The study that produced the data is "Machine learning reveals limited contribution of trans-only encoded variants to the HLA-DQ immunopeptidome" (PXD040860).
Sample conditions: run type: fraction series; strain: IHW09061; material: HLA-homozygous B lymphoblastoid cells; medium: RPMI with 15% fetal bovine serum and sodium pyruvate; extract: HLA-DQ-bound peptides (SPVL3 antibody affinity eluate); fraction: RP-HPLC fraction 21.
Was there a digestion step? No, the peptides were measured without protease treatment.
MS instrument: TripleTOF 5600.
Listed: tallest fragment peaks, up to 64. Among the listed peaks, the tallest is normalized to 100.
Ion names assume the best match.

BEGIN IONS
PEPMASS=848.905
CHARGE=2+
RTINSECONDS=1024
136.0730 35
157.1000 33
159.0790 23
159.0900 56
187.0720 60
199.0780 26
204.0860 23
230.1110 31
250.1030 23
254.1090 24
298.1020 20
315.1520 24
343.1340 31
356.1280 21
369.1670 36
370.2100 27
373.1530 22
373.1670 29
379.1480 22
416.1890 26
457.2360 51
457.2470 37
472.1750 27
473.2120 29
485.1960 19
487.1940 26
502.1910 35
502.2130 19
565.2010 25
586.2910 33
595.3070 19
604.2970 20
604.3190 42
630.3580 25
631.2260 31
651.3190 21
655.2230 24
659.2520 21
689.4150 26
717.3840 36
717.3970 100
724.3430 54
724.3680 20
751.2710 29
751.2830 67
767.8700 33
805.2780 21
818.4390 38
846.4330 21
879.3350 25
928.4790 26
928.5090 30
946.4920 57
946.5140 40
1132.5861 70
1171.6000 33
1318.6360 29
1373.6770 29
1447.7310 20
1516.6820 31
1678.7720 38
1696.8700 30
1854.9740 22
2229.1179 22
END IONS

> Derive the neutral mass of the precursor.
The expression (m/z − 1.00728) × 2 evaluates to 1695.795 Da.

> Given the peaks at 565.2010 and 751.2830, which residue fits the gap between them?
Observed difference: 186.0820. Matching residue: tryptophan (W). Residue mass: 186.0793.

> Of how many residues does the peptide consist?
16 amino acid residues.

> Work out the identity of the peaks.
a(2)	157.1000
GE-CO internal	159.0790
immonium W	159.0900
GE internal	187.0720
TQ internal	230.1110
y(3)	250.1030
b(3)-H2O	254.1090
PSGK internal	370.2100
WGE internal	373.1530
y(4)	379.1480
TQW internal	416.1890
b(5)	457.2360
TQWG internal	473.2120
WGEE internal	502.1910
y(6)	565.2010
b(6)-H2O	586.2910
b(11)++	595.3070
b(6)	604.3190
PSGKFI internal	630.3580
b(12)-NH3++	651.3190
b(7)	717.3970
b(13)++	724.3430
y(7)	751.2830
b(14)++	767.8700
b(8)	818.4390
y(8)	879.3350
b(9)-H2O	928.4790
b(9)	946.4920
b(10)	1132.5861
b(11)-H2O	1171.6000
b(12)	1318.6360
b(13)	1447.7310
b(14)-H2O	1516.6820

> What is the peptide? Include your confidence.
- SPSGKFITQWGEESSG, confident, 99%

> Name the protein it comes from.
Peptidyl-glycine alpha-amidating monooxygenase (PAM, P19021), residues 660 to 675.

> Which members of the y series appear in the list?
y3, y4, y6, y7 and y8.

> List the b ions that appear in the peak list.
b5, b6, b7, b8, b9, b10, b11, b12, b13 and b14.

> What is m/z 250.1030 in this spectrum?
Peak m/z 250.1030 -> y(3): the last 3 residues (SSG), charge 1+.